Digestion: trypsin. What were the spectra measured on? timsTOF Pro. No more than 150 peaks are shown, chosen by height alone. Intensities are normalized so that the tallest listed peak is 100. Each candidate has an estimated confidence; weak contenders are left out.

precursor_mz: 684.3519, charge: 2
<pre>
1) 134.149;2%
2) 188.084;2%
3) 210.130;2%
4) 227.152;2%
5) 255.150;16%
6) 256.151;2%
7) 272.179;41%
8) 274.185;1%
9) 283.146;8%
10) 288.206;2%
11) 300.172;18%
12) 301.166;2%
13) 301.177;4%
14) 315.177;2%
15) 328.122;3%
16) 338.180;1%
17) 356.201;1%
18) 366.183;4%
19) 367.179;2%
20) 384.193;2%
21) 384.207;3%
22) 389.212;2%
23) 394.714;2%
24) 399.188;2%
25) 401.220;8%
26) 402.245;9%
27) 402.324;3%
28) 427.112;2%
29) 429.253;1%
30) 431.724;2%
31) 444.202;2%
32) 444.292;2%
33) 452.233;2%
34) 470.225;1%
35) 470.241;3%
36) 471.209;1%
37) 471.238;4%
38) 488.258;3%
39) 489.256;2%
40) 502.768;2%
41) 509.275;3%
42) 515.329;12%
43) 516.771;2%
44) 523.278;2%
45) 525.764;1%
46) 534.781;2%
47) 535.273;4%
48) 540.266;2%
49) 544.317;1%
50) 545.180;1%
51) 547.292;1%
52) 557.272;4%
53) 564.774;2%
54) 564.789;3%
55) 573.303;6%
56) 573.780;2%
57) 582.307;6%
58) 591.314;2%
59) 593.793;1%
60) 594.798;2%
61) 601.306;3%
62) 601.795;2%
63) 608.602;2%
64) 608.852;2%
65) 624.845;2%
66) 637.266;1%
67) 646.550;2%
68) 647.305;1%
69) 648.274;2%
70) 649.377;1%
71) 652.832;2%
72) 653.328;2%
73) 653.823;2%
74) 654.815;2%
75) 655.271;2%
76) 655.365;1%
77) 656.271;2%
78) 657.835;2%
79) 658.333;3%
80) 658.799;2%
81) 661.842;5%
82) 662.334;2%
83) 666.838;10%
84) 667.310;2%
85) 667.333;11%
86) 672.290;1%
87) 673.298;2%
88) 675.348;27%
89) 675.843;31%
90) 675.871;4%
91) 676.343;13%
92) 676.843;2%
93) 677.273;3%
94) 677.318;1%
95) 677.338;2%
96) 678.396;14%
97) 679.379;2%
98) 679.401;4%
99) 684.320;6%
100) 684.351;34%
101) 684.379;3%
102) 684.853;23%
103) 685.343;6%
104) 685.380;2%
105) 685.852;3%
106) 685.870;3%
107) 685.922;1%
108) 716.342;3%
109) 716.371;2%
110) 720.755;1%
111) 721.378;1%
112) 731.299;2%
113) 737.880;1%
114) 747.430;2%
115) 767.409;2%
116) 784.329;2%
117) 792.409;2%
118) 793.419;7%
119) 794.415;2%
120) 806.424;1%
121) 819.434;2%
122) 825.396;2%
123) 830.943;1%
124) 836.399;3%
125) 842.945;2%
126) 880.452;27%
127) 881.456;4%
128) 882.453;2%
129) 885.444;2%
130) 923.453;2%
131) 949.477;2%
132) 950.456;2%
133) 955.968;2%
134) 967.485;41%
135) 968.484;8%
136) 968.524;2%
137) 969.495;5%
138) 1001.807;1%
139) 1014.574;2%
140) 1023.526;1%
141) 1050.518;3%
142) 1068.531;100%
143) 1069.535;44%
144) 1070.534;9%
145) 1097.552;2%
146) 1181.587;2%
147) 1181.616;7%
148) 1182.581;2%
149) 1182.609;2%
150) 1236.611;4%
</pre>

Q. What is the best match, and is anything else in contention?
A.
- WLTSSDYLNLR: 99%

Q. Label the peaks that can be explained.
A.
m/z 288.21: y2
m/z 402.25: y3
m/z 515.33: y4
m/z 678.40: y5
m/z 793.42: y6
m/z 880.45: y7
m/z 967.49: y8
m/z 1068.53: y9
m/z 1181.62: y10
m/z 591.31: y10 2+
m/z 300.17: b2
m/z 401.22: b3
m/z 488.26: b4
m/z 431.72: y7-H2O 2+
m/z 949.48: y8-H2O
m/z 950.46: y8-NH3
m/z 1050.52: y9-H2O
m/z 525.76: y9-H2O 2+
m/z 582.31: y10-H2O 2+
m/z 470.24: b4-H2O
m/z 557.27: b5-H2O
m/z 672.29: b6-H2O
m/z 272.18: a2
m/z 675.35: p-H2O 2+
m/z 675.84: p-NH3 2+
m/z 684.35: p 2+
m/z 301.18: b2 13C
m/z 676.34: p-NH3 2+ 13C
m/z 676.84: p-NH3 2+ 13C2
m/z 677.34: p-NH3 2+ 13C3
m/z 679.40: y5 13C
m/z 684.85: p 2+ 13C
m/z 794.42: y6 13C
m/z 881.46: y7 13C
m/z 882.45: y7 13C2
m/z 968.48: y8 13C
m/z 969.50: y8 13C2
m/z 1069.54: y9 13C
m/z 1070.53: y9 13C2

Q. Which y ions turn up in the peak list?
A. y2, y3, y4, y5, y6, y7, y8, y9 and y10.

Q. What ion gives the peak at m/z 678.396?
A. m/z 678.396 = y5; the last 5 residues (YLNLR), charge 1+.

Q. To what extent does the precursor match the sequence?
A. Theory gives m/z 684.3513; the error is then +0.8 ppm.